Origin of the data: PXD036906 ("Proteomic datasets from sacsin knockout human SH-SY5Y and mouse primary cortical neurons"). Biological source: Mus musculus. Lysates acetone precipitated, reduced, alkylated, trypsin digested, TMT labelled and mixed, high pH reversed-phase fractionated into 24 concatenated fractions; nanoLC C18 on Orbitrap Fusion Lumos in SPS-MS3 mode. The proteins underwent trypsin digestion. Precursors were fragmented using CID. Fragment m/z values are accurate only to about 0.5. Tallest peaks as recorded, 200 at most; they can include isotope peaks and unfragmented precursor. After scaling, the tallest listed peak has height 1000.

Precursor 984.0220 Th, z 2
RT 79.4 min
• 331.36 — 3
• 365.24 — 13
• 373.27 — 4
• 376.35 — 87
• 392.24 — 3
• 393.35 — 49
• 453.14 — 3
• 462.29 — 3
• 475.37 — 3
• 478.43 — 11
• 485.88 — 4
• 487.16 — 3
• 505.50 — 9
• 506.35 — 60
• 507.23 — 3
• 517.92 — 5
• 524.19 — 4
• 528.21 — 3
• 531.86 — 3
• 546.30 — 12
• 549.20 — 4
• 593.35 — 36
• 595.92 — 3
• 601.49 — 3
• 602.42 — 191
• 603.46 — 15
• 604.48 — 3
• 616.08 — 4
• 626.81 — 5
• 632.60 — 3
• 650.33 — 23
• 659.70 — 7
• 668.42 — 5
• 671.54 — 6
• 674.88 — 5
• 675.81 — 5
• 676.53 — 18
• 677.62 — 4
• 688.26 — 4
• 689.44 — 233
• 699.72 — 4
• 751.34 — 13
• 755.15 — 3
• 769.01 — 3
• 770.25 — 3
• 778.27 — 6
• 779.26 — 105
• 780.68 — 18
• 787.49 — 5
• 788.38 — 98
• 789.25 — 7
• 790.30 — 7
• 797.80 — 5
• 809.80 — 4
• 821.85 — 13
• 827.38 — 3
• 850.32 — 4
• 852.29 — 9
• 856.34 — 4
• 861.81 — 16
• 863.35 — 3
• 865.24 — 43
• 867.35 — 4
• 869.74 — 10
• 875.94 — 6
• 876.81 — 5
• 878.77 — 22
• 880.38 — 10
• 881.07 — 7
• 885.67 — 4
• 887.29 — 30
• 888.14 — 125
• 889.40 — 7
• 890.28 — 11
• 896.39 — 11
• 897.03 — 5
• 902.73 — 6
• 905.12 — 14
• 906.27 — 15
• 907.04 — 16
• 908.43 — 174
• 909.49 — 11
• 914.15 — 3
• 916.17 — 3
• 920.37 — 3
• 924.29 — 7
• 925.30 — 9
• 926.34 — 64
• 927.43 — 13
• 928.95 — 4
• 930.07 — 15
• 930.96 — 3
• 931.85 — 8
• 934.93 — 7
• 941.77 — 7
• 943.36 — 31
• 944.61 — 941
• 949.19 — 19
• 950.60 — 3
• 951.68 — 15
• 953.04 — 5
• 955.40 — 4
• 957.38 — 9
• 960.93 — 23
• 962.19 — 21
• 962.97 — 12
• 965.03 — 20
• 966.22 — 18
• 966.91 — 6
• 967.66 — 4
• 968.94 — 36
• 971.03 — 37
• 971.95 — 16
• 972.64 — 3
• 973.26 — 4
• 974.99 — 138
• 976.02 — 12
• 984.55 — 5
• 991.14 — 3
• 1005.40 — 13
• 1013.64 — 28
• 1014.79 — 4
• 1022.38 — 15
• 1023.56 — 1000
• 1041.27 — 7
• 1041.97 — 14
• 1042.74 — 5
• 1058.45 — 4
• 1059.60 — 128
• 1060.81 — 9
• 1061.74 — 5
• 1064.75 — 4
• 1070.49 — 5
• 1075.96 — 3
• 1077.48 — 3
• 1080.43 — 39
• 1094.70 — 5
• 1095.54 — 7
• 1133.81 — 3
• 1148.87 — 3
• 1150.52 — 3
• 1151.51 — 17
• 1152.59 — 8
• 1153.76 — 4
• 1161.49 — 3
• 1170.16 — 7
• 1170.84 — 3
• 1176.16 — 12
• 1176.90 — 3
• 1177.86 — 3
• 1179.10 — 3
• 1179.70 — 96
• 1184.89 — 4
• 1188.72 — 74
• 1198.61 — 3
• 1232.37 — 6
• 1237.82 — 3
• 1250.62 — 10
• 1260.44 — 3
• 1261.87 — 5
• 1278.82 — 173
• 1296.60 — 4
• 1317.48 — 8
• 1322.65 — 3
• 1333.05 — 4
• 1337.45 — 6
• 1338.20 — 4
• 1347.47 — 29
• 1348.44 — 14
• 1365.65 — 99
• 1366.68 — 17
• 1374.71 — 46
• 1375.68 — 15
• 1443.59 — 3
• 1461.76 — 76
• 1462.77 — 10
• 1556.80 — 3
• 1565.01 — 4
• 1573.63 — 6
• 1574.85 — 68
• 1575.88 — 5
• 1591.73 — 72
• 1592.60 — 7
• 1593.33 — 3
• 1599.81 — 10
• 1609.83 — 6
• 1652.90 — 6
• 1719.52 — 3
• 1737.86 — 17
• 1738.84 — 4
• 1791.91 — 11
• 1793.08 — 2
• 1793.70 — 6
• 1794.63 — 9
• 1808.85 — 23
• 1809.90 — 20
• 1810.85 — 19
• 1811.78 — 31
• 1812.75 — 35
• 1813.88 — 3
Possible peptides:
  [TMT6plex]-YLSGEEN[Deamidated]GVVSPEK[TMT6plex], 0.99
Mods: a TMT 6/10/11-plex tag on the N-terminus, deamidation on N7 and a TMT 6/10/11-plex tag on K14 | Chemical formula: C81[13C]8H141N17[15N]2O30 | Mass error: -0.3 ppm | Matched intensity: 70% | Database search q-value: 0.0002 | Observed mass: 1966.029 Da
Peak assignments: 1023.56 b7, 944.61 y7, 689.44 y4, 602.42 y3, 908.43 b6, 1278.82 b10, 974.99 parent-H2O++, 1059.60 y8, 779.26 b5 or y13-H2O++, 1365.65 b11, 788.38 y5, 1179.70 b9, 376.35 y1, 1461.76 y12, 1188.72 y9, 1591.73 b13, 506.35 b2, 393.35 b1, 1374.71 y11, 1080.43 b8, 593.35 b3, 1366.68 b11 13C, 1375.68 y11 13C, 603.46 y3 13C, 909.49 b6 13C, 789.25 y5 13C, 1592.60 b13 13C, 507.23 b2 13C